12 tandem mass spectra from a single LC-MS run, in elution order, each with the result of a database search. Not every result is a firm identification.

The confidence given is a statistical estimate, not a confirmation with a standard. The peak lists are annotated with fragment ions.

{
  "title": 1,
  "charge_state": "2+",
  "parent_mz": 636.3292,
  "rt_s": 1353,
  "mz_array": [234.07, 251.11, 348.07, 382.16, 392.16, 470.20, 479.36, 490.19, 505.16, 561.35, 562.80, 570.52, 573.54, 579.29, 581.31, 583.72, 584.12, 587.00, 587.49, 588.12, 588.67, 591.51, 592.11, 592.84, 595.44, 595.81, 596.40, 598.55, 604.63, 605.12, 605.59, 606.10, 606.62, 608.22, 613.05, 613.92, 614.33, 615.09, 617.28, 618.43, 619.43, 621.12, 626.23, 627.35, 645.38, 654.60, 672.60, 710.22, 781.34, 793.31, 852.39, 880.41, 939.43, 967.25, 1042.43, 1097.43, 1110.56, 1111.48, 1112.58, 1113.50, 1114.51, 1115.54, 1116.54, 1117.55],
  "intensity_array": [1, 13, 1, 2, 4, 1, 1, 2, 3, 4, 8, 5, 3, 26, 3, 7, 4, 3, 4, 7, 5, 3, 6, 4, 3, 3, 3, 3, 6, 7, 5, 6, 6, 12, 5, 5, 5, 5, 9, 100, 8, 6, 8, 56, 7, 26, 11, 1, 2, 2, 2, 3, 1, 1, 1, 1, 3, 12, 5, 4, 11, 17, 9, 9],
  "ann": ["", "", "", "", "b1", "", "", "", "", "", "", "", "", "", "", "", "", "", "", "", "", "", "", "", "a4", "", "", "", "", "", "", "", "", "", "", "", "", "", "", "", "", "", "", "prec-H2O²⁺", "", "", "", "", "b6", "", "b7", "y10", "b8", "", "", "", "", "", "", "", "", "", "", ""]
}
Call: (tmtpro)-SSGSSAASSAR (confidence 0.90)
Modified residues: a TMTpro tag on the N-terminus | Chemical formula: C43[13C]7H87N15[15N]2O21 | Share of listed intensity explained: 14% | Protein: Serine/threonine-protein kinase PknG (KY5_2808, A0A291Q8I0) | Neutral mass: 1270.644 Da

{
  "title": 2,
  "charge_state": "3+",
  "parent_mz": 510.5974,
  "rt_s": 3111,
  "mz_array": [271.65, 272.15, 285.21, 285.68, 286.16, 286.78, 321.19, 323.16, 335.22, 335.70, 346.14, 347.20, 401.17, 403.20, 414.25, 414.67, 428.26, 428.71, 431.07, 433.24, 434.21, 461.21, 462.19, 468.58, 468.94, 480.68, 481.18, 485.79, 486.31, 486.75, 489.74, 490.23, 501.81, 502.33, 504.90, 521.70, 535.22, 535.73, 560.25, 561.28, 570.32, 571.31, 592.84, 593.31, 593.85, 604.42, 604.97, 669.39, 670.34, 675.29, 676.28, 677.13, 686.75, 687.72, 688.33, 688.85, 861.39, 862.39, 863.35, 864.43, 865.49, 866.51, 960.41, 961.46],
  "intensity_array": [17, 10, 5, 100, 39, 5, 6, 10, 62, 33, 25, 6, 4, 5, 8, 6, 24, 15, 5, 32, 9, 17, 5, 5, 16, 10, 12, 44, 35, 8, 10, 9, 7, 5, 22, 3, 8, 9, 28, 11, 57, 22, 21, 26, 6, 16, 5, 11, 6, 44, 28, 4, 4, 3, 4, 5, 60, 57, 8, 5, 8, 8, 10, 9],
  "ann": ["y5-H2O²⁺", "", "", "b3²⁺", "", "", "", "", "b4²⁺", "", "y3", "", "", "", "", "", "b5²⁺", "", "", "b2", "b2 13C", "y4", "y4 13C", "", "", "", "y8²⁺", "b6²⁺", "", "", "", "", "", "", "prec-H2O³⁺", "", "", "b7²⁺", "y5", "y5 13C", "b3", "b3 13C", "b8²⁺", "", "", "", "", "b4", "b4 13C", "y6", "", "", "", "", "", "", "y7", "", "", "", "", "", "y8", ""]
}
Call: (tmtpro)-GAHVWDVDGNR (confidence 0.99)
Modified residues: a TMTpro tag on the N-terminus | Chemical formula: C60[13C]7H101N19[15N]2O20 | Share of listed intensity explained: 58% | Protein: Glutamate-1-semialdehyde aminotransferase (KY5_0147c, A0A291Q0Z0) | Neutral mass: 1528.770 Da

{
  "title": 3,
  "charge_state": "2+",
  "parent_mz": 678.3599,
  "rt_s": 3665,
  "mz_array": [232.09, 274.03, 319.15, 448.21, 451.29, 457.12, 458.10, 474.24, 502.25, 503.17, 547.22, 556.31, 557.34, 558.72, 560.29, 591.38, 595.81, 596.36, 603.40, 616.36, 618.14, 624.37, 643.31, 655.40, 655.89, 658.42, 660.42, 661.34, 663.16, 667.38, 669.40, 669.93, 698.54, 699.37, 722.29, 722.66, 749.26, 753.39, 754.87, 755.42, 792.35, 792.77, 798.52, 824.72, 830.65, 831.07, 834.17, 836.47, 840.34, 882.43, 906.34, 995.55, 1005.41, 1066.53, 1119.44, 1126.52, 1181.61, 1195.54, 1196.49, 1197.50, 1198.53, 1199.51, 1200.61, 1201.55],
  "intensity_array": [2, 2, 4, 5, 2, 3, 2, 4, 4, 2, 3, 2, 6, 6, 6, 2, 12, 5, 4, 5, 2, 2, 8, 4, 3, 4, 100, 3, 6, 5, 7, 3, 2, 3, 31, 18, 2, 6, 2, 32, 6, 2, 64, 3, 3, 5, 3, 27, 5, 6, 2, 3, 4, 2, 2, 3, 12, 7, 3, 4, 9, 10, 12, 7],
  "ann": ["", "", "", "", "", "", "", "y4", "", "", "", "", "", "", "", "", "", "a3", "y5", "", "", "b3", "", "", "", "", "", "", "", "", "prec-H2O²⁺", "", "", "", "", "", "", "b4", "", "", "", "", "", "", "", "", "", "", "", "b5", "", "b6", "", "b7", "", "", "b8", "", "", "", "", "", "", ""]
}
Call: (tmtpro)-GYVEELADR (confidence 0.90)
Modified residues: a TMTpro tag on the N-terminus | Chemical formula: C53[13C]7H95N13[15N]2O20 | Share of listed intensity explained: 10% | Protein: Putative cytochrome P450 hydroxylase (KY5_4263, A0A291QC48) | Neutral mass: 1354.705 Da

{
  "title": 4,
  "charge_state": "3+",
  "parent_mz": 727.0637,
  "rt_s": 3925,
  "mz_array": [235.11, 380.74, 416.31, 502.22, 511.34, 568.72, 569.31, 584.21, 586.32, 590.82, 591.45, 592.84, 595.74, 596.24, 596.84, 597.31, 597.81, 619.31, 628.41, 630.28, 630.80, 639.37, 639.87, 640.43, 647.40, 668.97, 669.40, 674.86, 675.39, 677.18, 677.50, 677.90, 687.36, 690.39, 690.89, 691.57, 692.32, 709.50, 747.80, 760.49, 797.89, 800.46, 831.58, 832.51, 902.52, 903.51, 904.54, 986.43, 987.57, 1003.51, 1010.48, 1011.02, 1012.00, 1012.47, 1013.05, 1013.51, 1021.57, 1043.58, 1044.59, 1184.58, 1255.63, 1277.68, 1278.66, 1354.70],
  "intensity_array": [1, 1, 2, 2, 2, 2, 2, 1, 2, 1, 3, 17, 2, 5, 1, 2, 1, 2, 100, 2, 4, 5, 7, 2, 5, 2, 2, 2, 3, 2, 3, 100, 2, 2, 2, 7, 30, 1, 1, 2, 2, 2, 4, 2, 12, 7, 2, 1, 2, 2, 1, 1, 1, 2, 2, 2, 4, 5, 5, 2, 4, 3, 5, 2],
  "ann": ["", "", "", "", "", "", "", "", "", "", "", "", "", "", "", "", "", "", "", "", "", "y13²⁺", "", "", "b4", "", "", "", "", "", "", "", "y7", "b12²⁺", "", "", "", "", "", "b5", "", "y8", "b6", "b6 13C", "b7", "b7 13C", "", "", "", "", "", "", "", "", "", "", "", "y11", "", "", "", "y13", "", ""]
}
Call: (tmtpro)-DGGLLAAPHGGELTGPASVR (confidence 0.90)
Modified residues: a TMTpro tag on the N-terminus | Chemical formula: C88[13C]7H156N26[15N]2O30 | Share of listed intensity explained: 13% | Protein: Adenosine deaminase (KY5_4776c, A0A291QE90) | Neutral mass: 2178.169 Da

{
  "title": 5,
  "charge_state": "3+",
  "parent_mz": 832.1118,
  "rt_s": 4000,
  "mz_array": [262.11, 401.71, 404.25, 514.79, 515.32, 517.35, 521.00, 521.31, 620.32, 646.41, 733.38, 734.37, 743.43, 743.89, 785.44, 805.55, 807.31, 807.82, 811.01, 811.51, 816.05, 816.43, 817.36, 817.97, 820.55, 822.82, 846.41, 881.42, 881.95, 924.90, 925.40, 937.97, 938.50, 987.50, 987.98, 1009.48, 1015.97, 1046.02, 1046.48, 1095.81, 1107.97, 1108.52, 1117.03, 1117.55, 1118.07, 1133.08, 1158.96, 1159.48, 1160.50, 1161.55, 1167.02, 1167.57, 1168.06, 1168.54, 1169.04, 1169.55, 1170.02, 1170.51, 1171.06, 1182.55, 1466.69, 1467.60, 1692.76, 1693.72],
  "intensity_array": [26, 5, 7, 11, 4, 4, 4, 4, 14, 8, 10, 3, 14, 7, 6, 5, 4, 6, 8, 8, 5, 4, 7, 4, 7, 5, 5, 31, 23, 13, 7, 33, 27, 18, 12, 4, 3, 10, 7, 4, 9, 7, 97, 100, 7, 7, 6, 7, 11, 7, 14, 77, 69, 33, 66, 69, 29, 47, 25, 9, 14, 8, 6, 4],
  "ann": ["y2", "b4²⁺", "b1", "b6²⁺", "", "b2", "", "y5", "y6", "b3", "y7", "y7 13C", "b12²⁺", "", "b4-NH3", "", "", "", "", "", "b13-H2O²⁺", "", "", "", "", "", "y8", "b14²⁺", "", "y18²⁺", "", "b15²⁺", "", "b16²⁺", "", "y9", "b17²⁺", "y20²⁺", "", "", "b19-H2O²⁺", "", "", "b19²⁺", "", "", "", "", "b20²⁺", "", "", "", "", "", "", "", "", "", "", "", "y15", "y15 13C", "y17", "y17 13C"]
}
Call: (tmtpro)-VIERPEGGAGTNYLIVGSDSR (confidence 0.99)
Modified residues: a TMTpro tag on the N-terminus | Chemical formula: C101[13C]7H177N29[15N]2O36 | Share of listed intensity explained: 35% | Protein: Cell envelope-associated transcriptional attenuator LytR-CpsA-Psr (KY5_3213, A0A291Q945) | Neutral mass: 2493.314 Da

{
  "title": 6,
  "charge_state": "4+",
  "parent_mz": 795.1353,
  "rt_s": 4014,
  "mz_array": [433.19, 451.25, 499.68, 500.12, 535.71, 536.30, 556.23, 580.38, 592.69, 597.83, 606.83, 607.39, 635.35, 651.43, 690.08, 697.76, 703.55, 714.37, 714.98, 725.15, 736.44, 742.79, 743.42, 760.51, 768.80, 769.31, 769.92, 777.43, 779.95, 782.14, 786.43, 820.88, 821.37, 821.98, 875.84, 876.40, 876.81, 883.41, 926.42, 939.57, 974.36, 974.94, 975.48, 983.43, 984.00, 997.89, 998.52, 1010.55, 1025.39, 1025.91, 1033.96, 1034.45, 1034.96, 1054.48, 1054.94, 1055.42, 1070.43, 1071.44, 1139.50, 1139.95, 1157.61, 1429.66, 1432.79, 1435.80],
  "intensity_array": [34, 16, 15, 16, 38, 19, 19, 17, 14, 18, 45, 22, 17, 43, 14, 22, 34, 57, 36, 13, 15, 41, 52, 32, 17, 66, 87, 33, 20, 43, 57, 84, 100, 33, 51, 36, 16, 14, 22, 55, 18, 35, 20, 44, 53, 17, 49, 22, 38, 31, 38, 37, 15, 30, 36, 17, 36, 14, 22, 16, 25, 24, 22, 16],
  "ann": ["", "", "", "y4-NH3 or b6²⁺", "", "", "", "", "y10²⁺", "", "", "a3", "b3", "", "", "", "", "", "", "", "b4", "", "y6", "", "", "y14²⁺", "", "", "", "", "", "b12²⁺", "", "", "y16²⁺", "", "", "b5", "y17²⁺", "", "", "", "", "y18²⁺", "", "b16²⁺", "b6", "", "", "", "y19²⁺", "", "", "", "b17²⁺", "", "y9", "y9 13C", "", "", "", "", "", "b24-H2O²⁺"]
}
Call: (tmtpro)-AVC(cam)TFDLTNTGRPGAQNPDDPENLDR (confidence 0.90)
Modified residues: a TMTpro tag on the N-terminus and carbamidomethylation on C3 | Chemical formula: C126[13C]7H210N38[15N]2O48S | Share of listed intensity explained: 30% | Protein: Peptidase M6-like domain-containing protein (KY5_8028c, A0A291QND1) | Neutral mass: 3176.512 Da

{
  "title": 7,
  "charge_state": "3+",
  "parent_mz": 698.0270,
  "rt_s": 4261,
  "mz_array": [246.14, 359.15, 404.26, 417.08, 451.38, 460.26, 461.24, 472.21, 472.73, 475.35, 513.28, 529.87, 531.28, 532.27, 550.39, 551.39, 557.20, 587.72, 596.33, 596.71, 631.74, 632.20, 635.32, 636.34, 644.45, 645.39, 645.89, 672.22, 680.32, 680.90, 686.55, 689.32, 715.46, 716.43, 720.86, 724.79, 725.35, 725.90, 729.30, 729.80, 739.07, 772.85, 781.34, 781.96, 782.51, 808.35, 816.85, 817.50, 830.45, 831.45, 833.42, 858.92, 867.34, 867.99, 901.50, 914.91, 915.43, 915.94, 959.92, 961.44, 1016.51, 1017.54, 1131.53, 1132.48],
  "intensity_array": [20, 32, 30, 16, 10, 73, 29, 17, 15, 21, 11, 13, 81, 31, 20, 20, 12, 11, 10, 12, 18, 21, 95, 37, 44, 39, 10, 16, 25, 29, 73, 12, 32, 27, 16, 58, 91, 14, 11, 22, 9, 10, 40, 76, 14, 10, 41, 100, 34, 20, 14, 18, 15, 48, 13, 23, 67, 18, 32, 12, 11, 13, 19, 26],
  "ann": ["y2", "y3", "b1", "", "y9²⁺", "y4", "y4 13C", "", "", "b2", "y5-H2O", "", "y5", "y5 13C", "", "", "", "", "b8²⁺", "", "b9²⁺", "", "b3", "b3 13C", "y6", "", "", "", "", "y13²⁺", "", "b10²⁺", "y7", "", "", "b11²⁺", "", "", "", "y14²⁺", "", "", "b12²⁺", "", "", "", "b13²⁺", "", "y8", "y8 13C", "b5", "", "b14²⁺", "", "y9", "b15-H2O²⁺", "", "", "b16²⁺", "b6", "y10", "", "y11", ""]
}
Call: (tmtpro)-VAC(cam)PTQDDADALATIAR (confidence 0.99)
Modified residues: a TMTpro tag on the N-terminus and carbamidomethylation on C3 | Chemical formula: C81[13C]7H147N23[15N]2O31S | Share of listed intensity explained: 52% | Protein: 4-hydroxy-3-methylbut-2-en-1-yl diphosphate synthase (flavodoxin) (ispG, A0A291QKR2) | Neutral mass: 2091.059 Da

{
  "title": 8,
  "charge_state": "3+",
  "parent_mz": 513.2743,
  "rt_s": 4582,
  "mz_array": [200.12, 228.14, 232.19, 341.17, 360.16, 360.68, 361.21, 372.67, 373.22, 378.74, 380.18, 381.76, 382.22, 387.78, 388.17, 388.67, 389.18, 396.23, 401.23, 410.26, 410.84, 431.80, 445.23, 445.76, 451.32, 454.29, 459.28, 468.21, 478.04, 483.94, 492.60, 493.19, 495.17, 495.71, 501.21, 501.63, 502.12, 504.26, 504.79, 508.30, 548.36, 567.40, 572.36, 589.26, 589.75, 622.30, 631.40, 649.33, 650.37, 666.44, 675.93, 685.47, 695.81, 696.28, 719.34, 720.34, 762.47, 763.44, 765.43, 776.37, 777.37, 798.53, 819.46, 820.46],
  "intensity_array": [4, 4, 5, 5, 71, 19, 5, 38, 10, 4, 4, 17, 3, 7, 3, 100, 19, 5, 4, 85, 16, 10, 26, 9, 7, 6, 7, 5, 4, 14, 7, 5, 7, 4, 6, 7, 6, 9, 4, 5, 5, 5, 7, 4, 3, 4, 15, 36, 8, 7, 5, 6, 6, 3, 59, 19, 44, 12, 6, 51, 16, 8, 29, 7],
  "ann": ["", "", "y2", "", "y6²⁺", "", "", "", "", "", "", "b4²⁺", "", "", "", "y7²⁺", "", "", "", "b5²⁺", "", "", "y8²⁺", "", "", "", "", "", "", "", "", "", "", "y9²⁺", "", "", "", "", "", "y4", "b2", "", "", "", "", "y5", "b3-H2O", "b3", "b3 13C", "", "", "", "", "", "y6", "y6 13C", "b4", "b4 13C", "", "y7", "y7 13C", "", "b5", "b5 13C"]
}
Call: (tmtpro)-GWTLGPNFEGR (confidence 0.99)
Modified residues: a TMTpro tag on the N-terminus | Chemical formula: C64[13C]7H105N17[15N]2O19 | Share of listed intensity explained: 66% | Neutral mass: 1536.801 Da

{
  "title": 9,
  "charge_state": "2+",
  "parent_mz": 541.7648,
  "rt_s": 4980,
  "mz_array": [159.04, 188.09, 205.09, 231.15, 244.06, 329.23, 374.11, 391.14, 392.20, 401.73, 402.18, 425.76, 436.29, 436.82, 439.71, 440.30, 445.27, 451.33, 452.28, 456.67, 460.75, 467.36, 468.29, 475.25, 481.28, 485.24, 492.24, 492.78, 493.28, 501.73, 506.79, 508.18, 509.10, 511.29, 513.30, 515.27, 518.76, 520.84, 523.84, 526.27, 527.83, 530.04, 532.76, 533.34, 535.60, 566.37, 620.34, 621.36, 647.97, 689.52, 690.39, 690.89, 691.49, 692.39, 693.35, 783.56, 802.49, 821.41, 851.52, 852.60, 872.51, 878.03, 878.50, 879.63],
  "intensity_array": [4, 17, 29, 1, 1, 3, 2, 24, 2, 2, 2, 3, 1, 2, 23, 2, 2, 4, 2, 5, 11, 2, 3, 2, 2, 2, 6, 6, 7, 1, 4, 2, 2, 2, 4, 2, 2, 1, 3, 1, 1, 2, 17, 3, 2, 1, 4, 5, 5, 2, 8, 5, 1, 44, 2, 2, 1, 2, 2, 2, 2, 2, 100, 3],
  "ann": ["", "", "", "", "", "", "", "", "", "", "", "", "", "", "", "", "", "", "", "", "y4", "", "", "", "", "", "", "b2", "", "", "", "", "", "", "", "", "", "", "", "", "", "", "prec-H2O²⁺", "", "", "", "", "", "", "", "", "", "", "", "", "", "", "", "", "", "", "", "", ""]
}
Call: (tmtpro)-MGEGDNR (confidence 0.50)
Neutral mass: 1081.515 Da

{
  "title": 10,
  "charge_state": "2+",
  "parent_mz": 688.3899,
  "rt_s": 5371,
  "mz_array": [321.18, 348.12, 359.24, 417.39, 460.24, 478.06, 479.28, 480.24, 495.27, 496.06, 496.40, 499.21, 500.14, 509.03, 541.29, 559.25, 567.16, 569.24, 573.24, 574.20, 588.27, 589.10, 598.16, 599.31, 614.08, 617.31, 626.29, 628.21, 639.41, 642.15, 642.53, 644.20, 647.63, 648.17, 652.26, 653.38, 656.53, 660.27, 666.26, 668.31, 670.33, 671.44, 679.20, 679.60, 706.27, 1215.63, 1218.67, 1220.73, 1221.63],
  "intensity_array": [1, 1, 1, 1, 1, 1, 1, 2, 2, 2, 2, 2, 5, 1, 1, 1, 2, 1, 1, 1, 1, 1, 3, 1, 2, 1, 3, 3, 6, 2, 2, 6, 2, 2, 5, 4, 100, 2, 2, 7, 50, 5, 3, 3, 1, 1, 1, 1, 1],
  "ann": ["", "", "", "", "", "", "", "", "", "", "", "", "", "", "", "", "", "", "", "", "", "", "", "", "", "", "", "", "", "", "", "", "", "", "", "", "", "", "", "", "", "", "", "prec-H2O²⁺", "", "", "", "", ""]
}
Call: (tmtpro)-M(ox)YFAALLAR (confidence 0.90)
Modified residues: a TMTpro tag on the N-terminus and oxidation on M1 | Chemical formula: C58[13C]7H103N13[15N]2O15S | Share of listed intensity explained: 1% | Neutral mass: 1374.765 Da

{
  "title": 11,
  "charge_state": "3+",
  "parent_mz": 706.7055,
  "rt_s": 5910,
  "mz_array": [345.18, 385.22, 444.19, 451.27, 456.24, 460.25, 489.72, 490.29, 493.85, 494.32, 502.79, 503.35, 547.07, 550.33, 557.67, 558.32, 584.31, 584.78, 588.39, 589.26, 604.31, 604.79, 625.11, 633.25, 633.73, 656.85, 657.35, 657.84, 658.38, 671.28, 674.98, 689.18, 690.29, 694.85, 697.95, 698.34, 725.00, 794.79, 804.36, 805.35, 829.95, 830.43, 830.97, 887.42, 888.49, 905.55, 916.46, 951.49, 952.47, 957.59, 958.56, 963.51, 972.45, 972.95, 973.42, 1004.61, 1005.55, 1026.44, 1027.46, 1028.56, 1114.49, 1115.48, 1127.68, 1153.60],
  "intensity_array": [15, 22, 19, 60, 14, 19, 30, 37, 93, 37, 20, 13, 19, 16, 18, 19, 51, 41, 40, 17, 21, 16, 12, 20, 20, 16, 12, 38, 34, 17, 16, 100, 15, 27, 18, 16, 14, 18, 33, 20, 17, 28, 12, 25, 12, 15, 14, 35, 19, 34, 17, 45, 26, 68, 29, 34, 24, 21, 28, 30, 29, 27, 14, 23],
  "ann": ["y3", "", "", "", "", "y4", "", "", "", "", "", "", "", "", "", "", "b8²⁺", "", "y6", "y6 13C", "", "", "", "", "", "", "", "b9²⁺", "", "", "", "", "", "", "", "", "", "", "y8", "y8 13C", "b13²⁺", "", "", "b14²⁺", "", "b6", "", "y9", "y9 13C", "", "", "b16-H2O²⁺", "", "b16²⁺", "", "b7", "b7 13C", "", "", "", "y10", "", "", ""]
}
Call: (tmtpro)-ALTDLSVYFTDGADGIR (confidence 0.90)
Modified residues: a TMTpro tag on the N-terminus | Chemical formula: C88[13C]7H149N21[15N]2O31 | Share of listed intensity explained: 32% | Protein: Carrier domain-containing protein (KY5_2298c, A0A291Q723) | Neutral mass: 2117.095 Da

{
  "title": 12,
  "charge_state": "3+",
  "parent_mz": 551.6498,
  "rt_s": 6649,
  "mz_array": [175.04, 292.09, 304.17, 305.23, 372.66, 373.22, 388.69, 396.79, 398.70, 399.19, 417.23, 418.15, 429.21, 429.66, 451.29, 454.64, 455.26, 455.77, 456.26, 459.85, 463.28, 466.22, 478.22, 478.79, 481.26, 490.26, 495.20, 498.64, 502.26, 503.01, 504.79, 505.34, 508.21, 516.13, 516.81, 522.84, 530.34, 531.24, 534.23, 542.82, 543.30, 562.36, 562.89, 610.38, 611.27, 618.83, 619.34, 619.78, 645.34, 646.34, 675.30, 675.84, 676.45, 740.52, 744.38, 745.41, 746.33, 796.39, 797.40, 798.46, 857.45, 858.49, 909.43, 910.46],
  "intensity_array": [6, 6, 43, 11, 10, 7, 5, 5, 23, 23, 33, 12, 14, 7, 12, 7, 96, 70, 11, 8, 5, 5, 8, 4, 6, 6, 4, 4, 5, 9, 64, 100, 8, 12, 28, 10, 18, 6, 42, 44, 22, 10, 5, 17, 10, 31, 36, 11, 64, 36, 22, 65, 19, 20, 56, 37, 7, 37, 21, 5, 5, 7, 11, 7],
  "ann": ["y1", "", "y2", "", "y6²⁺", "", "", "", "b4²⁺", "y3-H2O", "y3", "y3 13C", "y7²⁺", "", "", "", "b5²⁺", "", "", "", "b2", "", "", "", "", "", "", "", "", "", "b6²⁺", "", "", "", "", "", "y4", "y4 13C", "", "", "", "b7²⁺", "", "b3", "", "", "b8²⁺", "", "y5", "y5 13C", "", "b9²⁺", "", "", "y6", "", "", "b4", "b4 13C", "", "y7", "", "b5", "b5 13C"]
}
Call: (tmtpro)-SAFWLVDLLER (confidence 0.99)
Modified residues: a TMTpro tag on the N-terminus | Chemical formula: C72[13C]7H122N16[15N]2O20 | Share of listed intensity explained: 53% | Protein: Xylose isomerase (xylA, A0A291Q1V4) | Neutral mass: 1651.928 Da

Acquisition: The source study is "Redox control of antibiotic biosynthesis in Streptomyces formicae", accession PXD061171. Species: Streptomyces formicae. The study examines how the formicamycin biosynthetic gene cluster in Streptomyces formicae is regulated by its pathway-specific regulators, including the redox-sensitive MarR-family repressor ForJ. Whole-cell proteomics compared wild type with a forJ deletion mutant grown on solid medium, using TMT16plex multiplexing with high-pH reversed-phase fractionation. Sample conditions: material: whole-cell biomass; medium: SFM agar; time: 5 days growth. The peptides come from proteins digested with trypsin. Peptides were fragmented with CID and the spectra were recorded on Orbitrap Eclipse. Fragment tolerance: 0.5 m/z.